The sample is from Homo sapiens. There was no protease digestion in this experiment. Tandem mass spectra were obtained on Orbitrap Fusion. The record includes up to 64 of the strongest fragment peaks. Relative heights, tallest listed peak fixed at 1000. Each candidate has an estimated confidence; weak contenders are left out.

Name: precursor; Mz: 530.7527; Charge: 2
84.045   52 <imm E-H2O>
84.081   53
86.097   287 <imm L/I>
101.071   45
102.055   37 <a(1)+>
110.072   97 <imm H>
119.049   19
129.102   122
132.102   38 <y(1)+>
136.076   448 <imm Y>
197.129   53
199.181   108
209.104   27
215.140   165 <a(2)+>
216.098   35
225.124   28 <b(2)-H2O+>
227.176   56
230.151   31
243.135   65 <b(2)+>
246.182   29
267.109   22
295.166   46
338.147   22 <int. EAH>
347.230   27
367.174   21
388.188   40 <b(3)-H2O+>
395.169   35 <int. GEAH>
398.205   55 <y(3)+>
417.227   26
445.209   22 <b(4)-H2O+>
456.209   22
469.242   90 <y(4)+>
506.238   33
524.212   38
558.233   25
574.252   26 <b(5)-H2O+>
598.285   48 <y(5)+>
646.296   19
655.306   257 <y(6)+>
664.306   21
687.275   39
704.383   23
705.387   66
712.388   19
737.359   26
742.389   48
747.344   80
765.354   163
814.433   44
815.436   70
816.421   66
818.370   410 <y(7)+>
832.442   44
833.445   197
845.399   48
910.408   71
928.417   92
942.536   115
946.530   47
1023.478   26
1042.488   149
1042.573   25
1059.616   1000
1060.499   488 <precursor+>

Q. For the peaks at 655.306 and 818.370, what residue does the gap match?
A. The gap is 163.064, which matches tyrosine (Y), residue mass 163.063.

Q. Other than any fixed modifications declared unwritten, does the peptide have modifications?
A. No, there is none to report.

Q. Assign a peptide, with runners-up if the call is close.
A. ELYGEAHEL, probability 0.99
Further peaks fit a co-eluting peptide: LLQEEVTKV [z=2] - 227.176 (b(2)+), 246.182 (y(2)+), 347.230 (y(3)+), 704.383 (y(6)+), 712.388 (b(6)+), 832.442 (y(7)+)